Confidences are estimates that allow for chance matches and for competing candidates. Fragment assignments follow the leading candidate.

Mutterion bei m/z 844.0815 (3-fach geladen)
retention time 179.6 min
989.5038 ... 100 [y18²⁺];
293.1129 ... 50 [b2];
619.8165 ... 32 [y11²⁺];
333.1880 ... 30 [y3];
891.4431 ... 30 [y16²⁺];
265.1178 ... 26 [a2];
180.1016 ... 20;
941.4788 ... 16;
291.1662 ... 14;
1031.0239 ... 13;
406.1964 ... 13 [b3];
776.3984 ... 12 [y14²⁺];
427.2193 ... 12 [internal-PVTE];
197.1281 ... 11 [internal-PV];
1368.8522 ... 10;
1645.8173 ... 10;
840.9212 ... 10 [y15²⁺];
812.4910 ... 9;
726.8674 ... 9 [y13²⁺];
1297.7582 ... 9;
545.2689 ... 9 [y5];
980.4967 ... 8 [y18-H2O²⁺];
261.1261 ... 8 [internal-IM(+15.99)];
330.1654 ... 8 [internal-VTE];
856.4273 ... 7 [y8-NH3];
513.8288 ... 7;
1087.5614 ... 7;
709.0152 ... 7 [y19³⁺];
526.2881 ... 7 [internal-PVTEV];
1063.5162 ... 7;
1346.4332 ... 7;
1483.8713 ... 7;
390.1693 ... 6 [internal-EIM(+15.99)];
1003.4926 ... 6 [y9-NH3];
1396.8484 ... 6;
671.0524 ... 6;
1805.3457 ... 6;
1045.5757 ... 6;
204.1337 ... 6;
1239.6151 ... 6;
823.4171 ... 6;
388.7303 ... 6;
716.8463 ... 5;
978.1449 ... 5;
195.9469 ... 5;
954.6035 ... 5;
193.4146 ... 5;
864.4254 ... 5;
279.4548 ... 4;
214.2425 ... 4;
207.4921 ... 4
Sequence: YEIM(+15.99)PVTEVVDAFFATRPDASR
Estimated confidence: good, 90%
PTMs: oxidation on M4
Intensity explained: 64%
Protein: NH(3)-dependent NAD(+) synthetase (nadE, Q8KEX2)
Position in protein: 88-109

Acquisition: Taxonomy: Chlorobaculum tepidum TLS. Sample details: material: whole cell lysate; time: 20 hours post incubation. Proteolytic enzyme: trypsin. These are HCD spectra.